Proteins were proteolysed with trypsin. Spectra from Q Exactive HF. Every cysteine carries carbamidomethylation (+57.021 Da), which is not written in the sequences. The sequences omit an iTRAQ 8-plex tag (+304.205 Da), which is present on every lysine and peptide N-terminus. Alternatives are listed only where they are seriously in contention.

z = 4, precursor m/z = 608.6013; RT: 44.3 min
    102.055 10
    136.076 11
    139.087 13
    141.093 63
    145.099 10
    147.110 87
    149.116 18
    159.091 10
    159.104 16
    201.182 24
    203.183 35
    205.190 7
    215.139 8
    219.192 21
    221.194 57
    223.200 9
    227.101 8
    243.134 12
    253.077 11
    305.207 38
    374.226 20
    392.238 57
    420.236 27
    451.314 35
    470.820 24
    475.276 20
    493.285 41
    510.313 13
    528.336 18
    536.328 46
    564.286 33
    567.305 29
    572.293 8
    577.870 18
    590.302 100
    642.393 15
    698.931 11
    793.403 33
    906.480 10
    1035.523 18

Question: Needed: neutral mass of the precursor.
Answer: 2430.376 Da [(m/z − 1.00728) × 4].

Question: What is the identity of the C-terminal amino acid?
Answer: K (lysine).

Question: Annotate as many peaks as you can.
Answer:
y1 +K	451.314
y3++ +GK	470.820
y4++ +N[Deamidated]	528.336
y5++ +V	577.870
y6++ +E	642.393
y7++ +L	698.931
b1 +D	420.236
b2 +F	567.305
b4 +PE	793.403
b5 +L	906.480
b6 +E	1035.523
a1	392.238
imm(E)	102.055

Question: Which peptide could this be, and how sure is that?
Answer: DFPELELEVN[Deamidated]GKK (confidence 0.99)